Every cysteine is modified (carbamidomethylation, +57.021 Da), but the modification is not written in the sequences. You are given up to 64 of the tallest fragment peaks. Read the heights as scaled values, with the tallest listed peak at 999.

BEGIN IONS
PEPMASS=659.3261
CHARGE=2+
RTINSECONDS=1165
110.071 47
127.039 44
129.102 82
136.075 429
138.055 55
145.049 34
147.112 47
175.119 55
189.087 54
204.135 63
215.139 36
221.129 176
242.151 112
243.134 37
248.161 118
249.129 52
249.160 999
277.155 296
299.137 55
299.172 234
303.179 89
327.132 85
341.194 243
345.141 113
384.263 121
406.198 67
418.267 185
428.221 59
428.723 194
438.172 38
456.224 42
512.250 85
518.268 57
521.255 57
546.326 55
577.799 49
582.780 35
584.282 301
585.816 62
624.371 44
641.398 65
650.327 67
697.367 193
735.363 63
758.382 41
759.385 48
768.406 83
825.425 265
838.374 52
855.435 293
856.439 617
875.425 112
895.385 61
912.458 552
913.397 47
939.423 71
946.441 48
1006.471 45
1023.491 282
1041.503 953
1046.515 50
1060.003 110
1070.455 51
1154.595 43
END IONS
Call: YIESGALGADHGK
Probability correct: 99%
Modified residues: none | Chemical formula: C57H88N16O20 | Monoisotopic mass: 1316.6361 Da | Precursor error: +1.2 ppm | Bond coverage: 11 of 12 | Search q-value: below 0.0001 | Taxon: Toxoplasma gondii | Stretches of unproven order: G8-A9
Identified fragments: 110.07 Imm-H, 129.10 y1-H2O, 136.08 Imm-Y, 147.11 y1, 204.14 y2, 215.14 IE-CO internal, 242.15 GAL internal, 243.13 IE internal, 249.16 a2, 277.16 b2, 299.17 GALG internal, 341.19 y3, 345.14 ESGA internal, 406.20 b3, 456.22 y4, 512.25 y11-H2O++, 521.26 y11++, 577.80 y12++, 584.28 y6, 650.33 parent-H2O++, 697.37 y7, 768.41 y8, 825.43 y9, 912.46 y10, 1023.49 y11-H2O, 1041.50 y11, 1154.60 y12

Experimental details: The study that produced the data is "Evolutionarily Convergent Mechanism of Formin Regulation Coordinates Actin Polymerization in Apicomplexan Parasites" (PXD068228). The specimen is from Toxoplasma gondii ME49. Digestion protease: trypsin. Instrument of acquisition: Orbitrap Eclipse.